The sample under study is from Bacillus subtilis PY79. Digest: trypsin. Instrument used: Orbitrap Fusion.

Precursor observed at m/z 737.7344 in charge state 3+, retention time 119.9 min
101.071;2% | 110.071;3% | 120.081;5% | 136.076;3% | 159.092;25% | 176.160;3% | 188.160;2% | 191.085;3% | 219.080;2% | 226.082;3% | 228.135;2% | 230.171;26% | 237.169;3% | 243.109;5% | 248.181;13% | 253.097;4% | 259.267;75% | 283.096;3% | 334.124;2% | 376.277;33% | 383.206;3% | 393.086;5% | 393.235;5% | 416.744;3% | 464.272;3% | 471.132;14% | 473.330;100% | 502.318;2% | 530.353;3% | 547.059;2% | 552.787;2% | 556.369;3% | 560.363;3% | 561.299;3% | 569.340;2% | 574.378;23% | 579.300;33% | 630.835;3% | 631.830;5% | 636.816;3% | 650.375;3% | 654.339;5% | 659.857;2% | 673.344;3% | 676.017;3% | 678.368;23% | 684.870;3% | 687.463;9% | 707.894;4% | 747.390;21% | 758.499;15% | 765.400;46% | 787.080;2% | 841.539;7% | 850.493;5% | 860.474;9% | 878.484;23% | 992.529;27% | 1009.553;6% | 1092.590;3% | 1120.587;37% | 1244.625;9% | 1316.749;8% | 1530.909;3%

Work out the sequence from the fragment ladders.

The precursor, m/z 737.7344 with charge state 3+, has neutral mass 2210.181 Da.

y ions, from the C-terminus, starting at water plus a proton (19.018):
y1 376.277: +357.259 = K(+229.16)
y2 473.330: +97.053 = P
y3 574.378: +101.048 = T
y4 687.463: +113.085 = L/I
y5 758.499: +71.036 = A
Between the last y ion and the whole peptide (MH+): 1452.69 = residues left unassigned

b fragments, read from the N-terminus, starting with one proton (1.007):
b1 393.235: +392.228 = Y with the terminal +229.16
b2 464.272: +71.037 = A
b3 579.300: +115.028 = D
b4 678.368: +99.068 = V
b5 765.400: +87.032 = S
b6 878.484: +113.084 = L/I
b7 992.529: +114.045 = N
b8 1120.587: +128.058 = Q

Given the precursor mass, the b ion at 1120.587 and the y ion at 758.499 break bonds that are 333.11 apart: maybe M(+15.99) + W; order not shown

What the steps support is [TMT6plex]-YADVSLNQ<gap 333.11>ALTPK[TMT6plex]; they leave the rest open. Any L could be I.

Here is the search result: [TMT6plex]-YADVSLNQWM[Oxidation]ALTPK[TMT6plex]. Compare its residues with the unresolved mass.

- WM[Oxidation]: calculated 333.115, observed 333.11
The peptide's calculated mass is 2210.181 Da.

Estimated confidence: confident, 99%
Annotated peaks: Q immonium = 101.071 | Y immonium = 136.076 | W immonium = 159.092 | internal-M[Oxidation]A-CO = 191.085 | internal-M[Oxidation]A = 219.080 | internal-LN = 228.135 | cleaved tag = 230.171 | y2++ = 237.169 | internal-NQ = 243.109 | internal-WM[Oxidation] = 334.124 | y1 = 376.277 | b1 = 393.235 | b2 = 464.272 | y2 = 473.330 | y3-H2O = 556.369 | y3 = 574.378 | b3 = 579.300 | a4 = 650.375 | b4 = 678.368 | y4 = 687.463 | b5-H2O = 747.390 | y5 = 758.499 | b5 = 765.400 | y6-CH4SO = 841.539 | a6 = 850.493 | b6-H2O = 860.474 | b6 = 878.484 | b7 = 992.529 | a8 = 1092.590 | b8 = 1120.587